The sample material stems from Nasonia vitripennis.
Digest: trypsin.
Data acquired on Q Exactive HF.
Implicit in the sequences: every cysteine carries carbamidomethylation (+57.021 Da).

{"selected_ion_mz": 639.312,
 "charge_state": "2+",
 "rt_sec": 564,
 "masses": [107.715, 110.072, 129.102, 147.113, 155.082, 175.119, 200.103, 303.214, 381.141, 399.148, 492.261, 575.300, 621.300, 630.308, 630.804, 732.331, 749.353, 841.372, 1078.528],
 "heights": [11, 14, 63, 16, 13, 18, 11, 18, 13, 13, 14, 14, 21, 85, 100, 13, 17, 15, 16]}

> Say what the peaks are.
147.11 → y1
492.26 → y4
621.30 → y5
749.35 → y6
1078.53 → y9
200.10 → b2
129.10 → y1-H2O
732.33 → y6-NH3
399.15 → b4-NH3
630.31 → precursor-H2O^2
630.80 → precursor-NH3^2

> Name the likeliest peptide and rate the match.
QADTLQEGCKK
Estimated confidence: secure, 99%